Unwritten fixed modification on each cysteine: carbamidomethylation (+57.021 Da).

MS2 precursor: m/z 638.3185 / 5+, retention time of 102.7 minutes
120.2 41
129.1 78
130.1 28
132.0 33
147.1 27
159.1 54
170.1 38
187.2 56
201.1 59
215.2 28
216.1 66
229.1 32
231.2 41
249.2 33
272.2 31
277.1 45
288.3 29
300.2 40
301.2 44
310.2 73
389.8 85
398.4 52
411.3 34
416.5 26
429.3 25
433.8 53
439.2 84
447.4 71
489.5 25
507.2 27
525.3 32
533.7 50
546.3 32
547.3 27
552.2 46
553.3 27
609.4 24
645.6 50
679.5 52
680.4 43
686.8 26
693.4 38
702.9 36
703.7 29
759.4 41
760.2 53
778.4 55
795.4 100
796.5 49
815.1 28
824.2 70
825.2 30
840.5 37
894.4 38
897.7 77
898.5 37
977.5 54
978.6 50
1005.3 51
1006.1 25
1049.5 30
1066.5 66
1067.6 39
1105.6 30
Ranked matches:
#1 WDHIQDVGDISQFELDAIKHFFVHYK | 99%
Modifications: none; Formula: C150H211N37O41; Calculated monoisotopic mass: 3186.5563 Da; Precursor error: -0.1 ppm; Share of listed intensity explained: 48%; Protein match: Inorganic pyrophosphatase (ppa, I7FU54); Species: Mycolicibacterium smegmatis
Fragment annotation: Imm-F = 120.2; y1-H2O = 129.1; y1 = 147.1; Imm-W = 159.1; y2 = 310.2; b6++ = 398.4; a3 = 411.3; y3-H2O = 429.3; b3 = 439.2; y3 = 447.4; y7++ = 489.5; y4 = 546.3; b4 = 552.2; y5 = 693.4; b6 = 795.4; b6 isotope = 796.5; y13-H2O++ = 815.1; y13++ = 824.2; y6 = 840.5; b7 = 894.4; y14++ = 897.7; y7 = 977.5; y16++ = 1005.3; b9-NH3 = 1049.5; b9 = 1066.5; b9 isotope = 1067.6; y8 = 1105.6

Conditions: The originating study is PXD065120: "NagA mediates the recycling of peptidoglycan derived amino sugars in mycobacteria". This one is from Mycolicibacterium smegmatis. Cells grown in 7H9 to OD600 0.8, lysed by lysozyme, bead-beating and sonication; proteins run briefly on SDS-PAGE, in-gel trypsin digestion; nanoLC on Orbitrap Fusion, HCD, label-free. The sample: material: whole cells; medium: Middlebrook 7H9; time: mid-exponential phase (OD600 0.8); genotype: nagA deletion mutant. The protein sample was treated with trypsin for digestion. Measured on Orbitrap Fusion. The fragment scans are low resolution (about ±0.5 m/z).